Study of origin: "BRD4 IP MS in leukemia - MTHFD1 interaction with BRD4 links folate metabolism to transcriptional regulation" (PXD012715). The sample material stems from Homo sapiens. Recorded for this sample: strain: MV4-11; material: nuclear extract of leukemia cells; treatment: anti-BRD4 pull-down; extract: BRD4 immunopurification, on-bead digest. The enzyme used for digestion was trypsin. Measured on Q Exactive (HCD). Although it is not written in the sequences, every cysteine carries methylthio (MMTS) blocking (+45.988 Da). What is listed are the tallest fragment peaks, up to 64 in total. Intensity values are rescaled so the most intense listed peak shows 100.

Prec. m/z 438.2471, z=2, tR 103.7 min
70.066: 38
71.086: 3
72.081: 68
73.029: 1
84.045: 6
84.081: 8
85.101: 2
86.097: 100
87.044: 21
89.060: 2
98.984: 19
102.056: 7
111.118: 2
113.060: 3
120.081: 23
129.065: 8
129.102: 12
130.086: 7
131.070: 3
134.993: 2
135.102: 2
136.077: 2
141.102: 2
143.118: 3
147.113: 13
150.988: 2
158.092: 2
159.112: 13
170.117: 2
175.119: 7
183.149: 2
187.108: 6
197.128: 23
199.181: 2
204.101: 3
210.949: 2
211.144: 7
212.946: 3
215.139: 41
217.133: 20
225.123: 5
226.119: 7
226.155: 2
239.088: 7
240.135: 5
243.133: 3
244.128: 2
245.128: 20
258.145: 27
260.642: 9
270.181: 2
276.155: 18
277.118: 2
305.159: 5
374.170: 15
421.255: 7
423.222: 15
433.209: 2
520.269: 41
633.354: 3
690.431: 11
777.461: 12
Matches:
* EILPFEK (highly likely, 95%)
Modifications: none | Chemical formula: C42H66N8O12 | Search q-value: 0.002 | From protein: SAFB-like transcription modulator (SLTM, Q9NWH9) | Protein's organism: Homo sapiens | Neutral mass: 874.480 Da | Residues whose order the peaks leave open: E1-I2
What each peak is: {"y1": 147.113, "y2": 276.155, "y3": 423.222, "y4": 520.269, "y4++": 260.642, "y5": 633.354, "b2": 243.133, "y1-H2O": 129.102, "y1-NH3": 130.086, "y2-H2O": 258.145, "b2-H2O": 225.123, "a1": 102.056, "a2": 215.139, "LP-CO internal": 183.149, "LP internal": 211.144, "PF-CO internal": 217.133, "PF internal": 245.128, "FE internal": 277.118, "PFE internal": 374.170, "Imm-P": 70.066, "Imm-E-H2O": 84.045, "Imm-K-NH3": 84.081, "Imm-L/I": 86.097, "Imm-F": 120.081}